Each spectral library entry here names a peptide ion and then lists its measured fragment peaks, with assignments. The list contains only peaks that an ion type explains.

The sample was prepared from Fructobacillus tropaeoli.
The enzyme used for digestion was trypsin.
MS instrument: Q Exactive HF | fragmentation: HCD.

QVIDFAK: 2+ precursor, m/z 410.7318
- peak(72.081, 26) (V immonium)
- peak(84.045, 10) (Q-17 immonium)
- peak(84.081, 27) (K-17 immonium)
- peak(86.097, 100) (L/I immonium)
- peak(101.071, 5) (a1)
- peak(101.108, 2) (K immonium)
- peak(120.081, 21) (F immonium)
- peak(129.102, 27) (y1-18)
- peak(130.086, 20) (y1-17)
- peak(147.113, 34) (y1)
- peak(185.165, 3) (internal-VI-28)
- peak(200.139, 18) (a2)
- peak(201.123, 5) (y2-17)
- peak(210.124, 13) (b2-18)
- peak(211.108, 3) (b2-17)
- peak(213.159, 1) (internal-VI)
- peak(218.150, 23) (y2)
- peak(219.151, 1) (y2 13C)
- peak(228.134, 3) (b2)
- peak(229.118, 8) (internal-ID)
- peak(235.107, 3) (internal-DF-28)
- peak(263.103, 6) (internal-DF)
- peak(323.208, 4) (b3-18)
- peak(334.137, 2) (internal-DFA)
- peak(365.218, 21) (y3)
- peak(376.186, 6) (internal-IDF)
- peak(401.728, 5) (precursor-18(2+))
- peak(438.235, 20) (b4-18)
- peak(480.246, 25) (y4)
- peak(585.306, 7) (b5-18)
- peak(593.328, 16) (y5)
- peak(656.342, 2) (b6-18)
Estimated probability: 99%

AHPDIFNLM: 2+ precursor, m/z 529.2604
- peak(70.066, 19) (P immonium)
- peak(86.097, 100) (L/I immonium)
- peak(87.056, 15) (N immonium)
- peak(88.040, 2) (D immonium)
- peak(104.053, 17) (M immonium)
- peak(110.072, 13) (H immonium)
- peak(120.081, 36) (F immonium)
- peak(150.058, 33) (y1)
- peak(181.109, 3) (a2)
- peak(185.092, 3) (internal-PD-28)
- peak(200.140, 5) (internal-NL-28)
- peak(209.103, 23) (b2)
- peak(213.087, 9) (internal-PD)
- peak(228.135, 3) (internal-NL)
- peak(262.119, 5) (internal-FN)
- peak(263.143, 6) (y2)
- peak(326.171, 11) (internal-PDI)
- peak(375.202, 2) (internal-IFN)
- peak(421.183, 6) (b4)
- peak(473.239, 3) (internal-PDIF)
- peak(506.274, 4) (a5)
- peak(534.267, 17) (b5)
- peak(587.279, 6) (internal-PDIFN)
- peak(681.334, 6) (b6)
- peak(700.371, 1) (internal-PDIFNL)
- peak(767.387, 1) (a7)
- peak(795.375, 3) (b7)
Estimated probability: 99%

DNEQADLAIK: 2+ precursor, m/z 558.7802
- peak(84.045, 17) (E-18 immonium)
- peak(84.081, 45) (K-17 immonium)
- peak(86.097, 48) (L/I immonium)
- peak(87.056, 7) (N immonium)
- peak(88.040, 100) (a1)
- peak(101.071, 9) (Q immonium)
- peak(102.055, 20) (E immonium)
- peak(129.102, 46) (y1-18)
- peak(130.086, 33) (y1-17)
- peak(147.113, 65) (y1)
- peak(185.128, 5) (internal-LA)
- peak(202.082, 17) (a2)
- peak(212.067, 21) (b2-18)
- peak(213.050, 28) (b2-17)
- peak(226.082, 5) (internal-NE-18)
- peak(230.077, 61) (b2)
- peak(240.098, 14) (internal-EQ-18)
- peak(244.091, 6) (internal-NE)
- peak(258.108, 5) (internal-EQ)
- peak(260.197, 28) (y2)
- peak(300.155, 19) (internal-ADL)
- peak(315.129, 4) (internal-QAD)
- peak(331.233, 24) (y3)
- peak(341.108, 13) (b3-18)
- peak(342.092, 22) (b3-17)
- peak(359.119, 21) (b3)
- peak(371.192, 21) (internal-ADLA)
- peak(428.210, 4) (internal-QADL)
- peak(444.319, 24) (y4)
- peak(630.382, 38) (y6)
- peak(741.417, 5) (y7-17)
- peak(758.440, 6) (y7)
Estimated probability: 99%